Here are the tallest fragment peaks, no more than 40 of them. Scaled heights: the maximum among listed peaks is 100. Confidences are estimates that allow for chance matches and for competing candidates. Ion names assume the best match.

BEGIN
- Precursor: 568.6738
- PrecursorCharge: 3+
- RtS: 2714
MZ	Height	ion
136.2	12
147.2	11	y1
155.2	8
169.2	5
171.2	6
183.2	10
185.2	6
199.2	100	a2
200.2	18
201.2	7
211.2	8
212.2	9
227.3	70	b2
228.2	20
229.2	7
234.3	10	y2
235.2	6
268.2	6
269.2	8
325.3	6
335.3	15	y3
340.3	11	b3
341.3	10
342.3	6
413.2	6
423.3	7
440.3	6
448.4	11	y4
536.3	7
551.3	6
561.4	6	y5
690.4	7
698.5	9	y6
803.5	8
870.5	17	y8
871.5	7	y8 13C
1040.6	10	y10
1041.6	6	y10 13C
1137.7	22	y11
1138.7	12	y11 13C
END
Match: ILLINPGIGDHLITSK
Confidence: 99%
Modifications: none
Chemical formula: C78H134N20O22
Monoisotopic mass: 1702.9982 Da
Mass error: +0.8 ppm
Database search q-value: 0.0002
Source protein: Ribosome biogenesis protein BOP1 homolog (LOC551531, A0A7M7MQ21)
Measured neutral mass: 1703.000 Da
Order not fixed by the main ion series: I4-N5, G7-I8, G9-D10

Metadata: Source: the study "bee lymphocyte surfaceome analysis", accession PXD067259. Sample origin: Apis mellifera. Hemolymph hemocytes pelleted, washed with EDTA-DPBS or EDTA-ABC, cell-surface shaving with trypsin 1 h at 37°C, supernatant further digested 16 h, Omix tip cleanup; nano LC (uPAC column) on Orbitrap Exploris 240, 60 min DDA shotgun. Experimental condition: material: hemocytes; extract: cell-surface tryptic shaving peptides. Digestion was done with trypsin. Fragmentation was carried out by HCD, with Orbitrap Exploris 240 as the instrument. Expect fragment mass errors of up to 0.5 m/z.